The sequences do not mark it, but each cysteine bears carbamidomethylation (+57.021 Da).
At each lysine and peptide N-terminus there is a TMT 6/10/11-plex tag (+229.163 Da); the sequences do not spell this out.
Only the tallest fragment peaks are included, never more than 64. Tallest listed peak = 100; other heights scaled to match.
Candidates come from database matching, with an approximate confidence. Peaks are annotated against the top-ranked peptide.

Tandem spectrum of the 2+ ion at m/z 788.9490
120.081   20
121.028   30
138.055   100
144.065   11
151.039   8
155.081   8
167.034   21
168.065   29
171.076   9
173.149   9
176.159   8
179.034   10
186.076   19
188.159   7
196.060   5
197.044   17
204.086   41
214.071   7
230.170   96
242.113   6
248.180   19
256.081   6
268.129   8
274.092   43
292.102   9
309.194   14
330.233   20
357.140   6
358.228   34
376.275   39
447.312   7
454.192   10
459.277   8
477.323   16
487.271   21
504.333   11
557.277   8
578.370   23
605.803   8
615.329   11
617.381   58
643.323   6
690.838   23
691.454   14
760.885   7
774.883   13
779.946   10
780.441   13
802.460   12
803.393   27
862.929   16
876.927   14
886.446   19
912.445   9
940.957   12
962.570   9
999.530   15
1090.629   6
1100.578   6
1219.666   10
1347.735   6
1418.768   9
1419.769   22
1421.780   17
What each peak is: {"y1": 376.275, "y2": 477.323, "y3": 578.370, "y4": 691.454, "y7": 962.570, "y8": 1090.629, "y9": 1219.666, "b1": 358.228, "b2": 487.271, "b3": 615.329, "b6": 886.446, "b7": 999.530, "b8": 1100.578, "a1": 330.233, "a2": 459.277, "parent-H2O^2+": 779.946, "parent-NH3^2+": 780.441, "cleaved tag": 230.170}
Best match: QEQGDVLTTK
Posterior probability: 99%
Molecular formula: C62[13C]8H119N15[15N]2O23
Monoisotopic mass: 1575.8874 Da
Mass error: -2.5 ppm
Intensity explained: 33%
Backbone bonds with an ion: 7 of 9
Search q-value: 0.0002
Protein match: VPS10 domain-containing receptor SorCS2 (Sorcs2, Q9EPR5)
Protein's organism: Mus musculus
Neutral mass: 1575.883 Da

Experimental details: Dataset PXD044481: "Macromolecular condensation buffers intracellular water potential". The sample comes from Mus musculus. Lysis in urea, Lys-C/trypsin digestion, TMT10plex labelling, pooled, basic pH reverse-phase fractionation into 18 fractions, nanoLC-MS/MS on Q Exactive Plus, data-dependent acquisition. Sample conditions: material: primary lung fibroblasts; tmt channels: control, hypoosmotic, hyperosmotic, low temperature, high temperature (duplicates) mixed in one run. The proteins underwent trypsin digestion. The method of fragmentation was HCD.